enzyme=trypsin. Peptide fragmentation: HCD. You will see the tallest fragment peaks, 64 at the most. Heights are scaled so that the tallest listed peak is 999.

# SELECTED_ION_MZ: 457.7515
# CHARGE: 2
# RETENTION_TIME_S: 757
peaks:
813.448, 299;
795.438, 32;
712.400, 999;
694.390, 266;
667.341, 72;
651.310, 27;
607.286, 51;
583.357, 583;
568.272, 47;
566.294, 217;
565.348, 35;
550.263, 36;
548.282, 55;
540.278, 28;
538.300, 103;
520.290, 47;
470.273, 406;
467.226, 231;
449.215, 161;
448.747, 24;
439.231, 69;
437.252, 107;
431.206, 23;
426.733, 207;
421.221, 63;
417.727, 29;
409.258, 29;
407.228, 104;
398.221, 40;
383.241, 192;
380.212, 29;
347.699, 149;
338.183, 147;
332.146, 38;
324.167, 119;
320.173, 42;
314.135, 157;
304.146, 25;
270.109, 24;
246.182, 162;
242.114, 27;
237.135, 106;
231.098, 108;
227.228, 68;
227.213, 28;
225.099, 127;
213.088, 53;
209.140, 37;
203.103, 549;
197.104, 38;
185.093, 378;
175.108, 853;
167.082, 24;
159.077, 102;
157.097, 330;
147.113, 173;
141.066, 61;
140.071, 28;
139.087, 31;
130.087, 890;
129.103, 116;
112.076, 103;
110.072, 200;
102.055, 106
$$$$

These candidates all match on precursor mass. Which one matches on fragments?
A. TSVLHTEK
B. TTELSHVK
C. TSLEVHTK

B, namely TTELSHVK.

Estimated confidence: 99%
Explained peaks: 147.113 is y1 | 246.182 is y2 | 383.241 is y3 | 470.273 is y4 | 583.357 is y5 | 712.400 is y6 | 813.448 is y7 | 407.228 is y7(2+) | 203.103 is b2 | 332.146 is b3 | 129.103 is y1-H2O | 130.087 is y1-NH3 | 565.348 is y5-H2O | 694.390 is y6-H2O | 347.699 is y6-H2O(2+) | 795.438 is y7-H2O | 398.221 is y7-H2O(2+) | 185.093 is b2-H2O | 314.135 is b3-H2O | 651.310 is b6-H2O | 175.108 is a2 | 448.747 is precursor-H2O(2+) | 197.104 is SH-CO internal | 209.140 is HV-CO internal | 213.088 is TE-H2O internal | 225.099 is SH internal | 231.098 is TE internal | 237.135 is HV internal | 320.173 is LSH-H2O internal | 324.167 is SHV internal | 338.183 is LSH internal | 437.252 is LSHV internal | 467.226 is ELSH internal | 102.055 is immonium E | 110.072 is immonium H